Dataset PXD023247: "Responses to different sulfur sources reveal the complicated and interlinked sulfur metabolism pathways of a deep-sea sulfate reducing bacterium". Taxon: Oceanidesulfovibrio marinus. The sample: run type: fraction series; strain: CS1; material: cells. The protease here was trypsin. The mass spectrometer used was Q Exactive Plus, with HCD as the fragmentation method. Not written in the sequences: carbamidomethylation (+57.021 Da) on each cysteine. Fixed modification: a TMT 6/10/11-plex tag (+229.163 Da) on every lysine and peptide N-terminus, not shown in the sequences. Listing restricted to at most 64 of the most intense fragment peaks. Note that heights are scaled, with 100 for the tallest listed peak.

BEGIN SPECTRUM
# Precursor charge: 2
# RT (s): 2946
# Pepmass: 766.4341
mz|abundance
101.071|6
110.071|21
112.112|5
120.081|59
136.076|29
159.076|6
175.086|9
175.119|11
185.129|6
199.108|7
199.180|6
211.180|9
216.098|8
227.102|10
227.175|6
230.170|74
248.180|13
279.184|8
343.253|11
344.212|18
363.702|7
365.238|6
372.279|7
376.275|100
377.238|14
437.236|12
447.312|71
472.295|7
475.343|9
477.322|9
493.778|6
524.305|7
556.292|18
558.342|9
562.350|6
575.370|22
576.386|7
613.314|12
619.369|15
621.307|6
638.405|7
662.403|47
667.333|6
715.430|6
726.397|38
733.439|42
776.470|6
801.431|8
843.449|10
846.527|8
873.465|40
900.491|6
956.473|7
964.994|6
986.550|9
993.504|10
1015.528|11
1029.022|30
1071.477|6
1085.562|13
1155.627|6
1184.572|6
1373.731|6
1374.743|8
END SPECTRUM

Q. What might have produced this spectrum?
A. FFTMAEVTK, probability 99%

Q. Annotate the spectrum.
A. y1 (376.275); y2 (477.322); y3 (576.386); y5 (776.470); y8 (1155.627); b1 (377.238); b2 (524.305); b6 (956.473); y4-H2O++ (344.212); imm(F) (120.081); whole tag (230.170)

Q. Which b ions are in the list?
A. b1, b2 and b6.

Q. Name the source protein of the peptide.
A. CoB--CoM heterodisulfide reductase iron-sulfur subunit A family protein (DQK91_00235, A0A6P1ZKR0), residues 73 to 81.

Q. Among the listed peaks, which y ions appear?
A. y1, y2, y3, y5 and y8.

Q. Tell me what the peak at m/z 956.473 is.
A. Peak at m/z 956.473, assigned b6: the first 6 residues (FFTMAE), charge 1+.